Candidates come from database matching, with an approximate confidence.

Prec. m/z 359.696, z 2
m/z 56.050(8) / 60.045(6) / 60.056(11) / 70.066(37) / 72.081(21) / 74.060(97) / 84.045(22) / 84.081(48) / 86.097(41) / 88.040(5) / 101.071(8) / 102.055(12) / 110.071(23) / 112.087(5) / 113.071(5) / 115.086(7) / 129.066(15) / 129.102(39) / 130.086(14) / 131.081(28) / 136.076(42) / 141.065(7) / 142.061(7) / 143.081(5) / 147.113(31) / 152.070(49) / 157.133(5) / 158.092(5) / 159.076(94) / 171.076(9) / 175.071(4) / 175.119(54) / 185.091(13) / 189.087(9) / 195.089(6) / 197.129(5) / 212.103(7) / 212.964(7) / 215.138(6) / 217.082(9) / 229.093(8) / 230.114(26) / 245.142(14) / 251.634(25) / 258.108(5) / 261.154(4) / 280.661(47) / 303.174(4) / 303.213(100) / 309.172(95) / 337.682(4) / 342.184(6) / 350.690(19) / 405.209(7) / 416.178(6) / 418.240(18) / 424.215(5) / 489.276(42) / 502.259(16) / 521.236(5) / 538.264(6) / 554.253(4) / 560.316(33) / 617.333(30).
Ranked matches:
#1 TGAADRK: 0.75
Neutral mass: 717.377 Da
Peak annotations: 147.11 is y1; 303.21 is y2; 418.24 is y3; 489.28 is y4; 245.14 is y4++; 560.32 is y5; 280.66 is y5++; 617.33 is y6; 309.17 is y6++; 159.08 is b2; 230.11 is b3; 416.18 is b5; 129.10 is y1-H2O; 130.09 is y1-NH3; 141.07 is b2-H2O; 212.10 is b3-H2O; 74.06 is a1; 131.08 is a2; 350.69 is parent-H2O++; 101.07 is internal GA-CO; 115.09 is internal AA-CO; 129.07 is internal GA; 143.08 is internal AA; 258.11 is internal AAD; 84.08 is immonium K-NH3; 88.04 is immonium D; 112.09 is immonium R-NH3

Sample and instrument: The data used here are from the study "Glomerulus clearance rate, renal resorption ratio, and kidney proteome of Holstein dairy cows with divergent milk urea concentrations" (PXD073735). The sample comes from Bos taurus. Conditions of this sample: strain: German Holstein; material: kidney cortex and medulla; medium: total mixed ration, 15% crude protein. Cleavage enzyme: trypsin. Recorded on Q Exactive HF.